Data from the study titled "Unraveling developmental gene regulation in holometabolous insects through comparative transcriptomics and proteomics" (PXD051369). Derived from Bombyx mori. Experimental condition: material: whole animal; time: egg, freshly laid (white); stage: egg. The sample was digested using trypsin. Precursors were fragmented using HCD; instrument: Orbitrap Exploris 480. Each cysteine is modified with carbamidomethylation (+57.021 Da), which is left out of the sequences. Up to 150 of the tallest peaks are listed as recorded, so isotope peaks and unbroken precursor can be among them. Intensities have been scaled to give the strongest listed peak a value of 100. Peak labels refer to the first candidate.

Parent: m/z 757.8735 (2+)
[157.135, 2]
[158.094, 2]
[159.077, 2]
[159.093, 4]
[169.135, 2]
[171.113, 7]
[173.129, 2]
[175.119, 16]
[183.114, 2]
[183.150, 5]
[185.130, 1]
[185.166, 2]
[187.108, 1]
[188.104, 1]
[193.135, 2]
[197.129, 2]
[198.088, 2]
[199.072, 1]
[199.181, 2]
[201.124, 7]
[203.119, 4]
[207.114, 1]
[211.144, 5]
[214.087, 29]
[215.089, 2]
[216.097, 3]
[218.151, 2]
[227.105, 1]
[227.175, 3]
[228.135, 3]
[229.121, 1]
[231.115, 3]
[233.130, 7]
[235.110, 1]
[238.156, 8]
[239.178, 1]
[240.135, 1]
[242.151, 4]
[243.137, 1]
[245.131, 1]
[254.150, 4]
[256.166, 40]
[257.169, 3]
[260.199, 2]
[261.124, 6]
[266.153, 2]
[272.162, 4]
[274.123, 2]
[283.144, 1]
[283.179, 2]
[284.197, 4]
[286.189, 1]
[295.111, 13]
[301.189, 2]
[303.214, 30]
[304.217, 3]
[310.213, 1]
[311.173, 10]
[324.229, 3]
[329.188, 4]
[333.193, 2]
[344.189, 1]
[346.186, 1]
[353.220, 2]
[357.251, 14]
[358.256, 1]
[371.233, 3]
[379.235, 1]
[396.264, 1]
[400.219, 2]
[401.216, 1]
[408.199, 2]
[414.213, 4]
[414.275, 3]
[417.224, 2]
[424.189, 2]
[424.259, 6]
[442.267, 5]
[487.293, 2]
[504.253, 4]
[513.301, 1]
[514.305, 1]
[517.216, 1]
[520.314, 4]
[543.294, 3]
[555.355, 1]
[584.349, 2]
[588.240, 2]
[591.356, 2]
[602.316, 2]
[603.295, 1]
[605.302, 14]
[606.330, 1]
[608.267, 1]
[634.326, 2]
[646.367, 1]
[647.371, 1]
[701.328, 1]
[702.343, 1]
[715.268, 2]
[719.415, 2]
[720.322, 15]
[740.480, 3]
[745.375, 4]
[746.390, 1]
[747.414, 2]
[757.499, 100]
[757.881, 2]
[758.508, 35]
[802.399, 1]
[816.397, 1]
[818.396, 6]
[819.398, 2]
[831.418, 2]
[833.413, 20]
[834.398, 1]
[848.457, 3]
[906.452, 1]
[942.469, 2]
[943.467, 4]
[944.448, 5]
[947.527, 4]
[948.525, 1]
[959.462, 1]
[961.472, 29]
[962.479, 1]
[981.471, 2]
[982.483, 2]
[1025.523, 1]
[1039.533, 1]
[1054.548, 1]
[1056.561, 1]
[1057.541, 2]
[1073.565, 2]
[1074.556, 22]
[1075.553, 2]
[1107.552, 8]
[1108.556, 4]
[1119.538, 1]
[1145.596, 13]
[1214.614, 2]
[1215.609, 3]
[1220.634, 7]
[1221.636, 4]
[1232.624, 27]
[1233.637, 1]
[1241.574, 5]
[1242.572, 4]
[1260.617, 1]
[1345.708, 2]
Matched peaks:
  260.199 y2 +IK
  357.251 y3 +P
  520.314 y4 +Y
  591.356 y5 +A
  848.457 y7 +QE
  947.527 y8 +V
  1107.552 y9 +C
  1220.634 y10 +I
  295.111 b2 +FM[Oxidation]
  408.199 b3 +I
  831.418 y7-NH3
  602.316 y10-NH3^2
  231.115 b2-CH4SO
  603.295 b5-CH4SO
  757.881 precursor^2
  358.256 y3 M+1
  948.525 y8 M+1
  1108.556 y9 M+1
  1221.636 y10 M+1
Rank 1: FM[Oxidation]ICVQEAYPIK (prob. 0.90)
PTMs: oxidation on M2 | Elemental formula: C69H107N15O19S2 | Intensity explained: 10% | Backbone bonds with an ion: 8 of 11 | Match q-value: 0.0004 | Protein's organism: Bombyx mori | Precursor neutral mass: 1513.732 Da | Stretches of unproven order: F1-M2, Q6-E7, I11-K12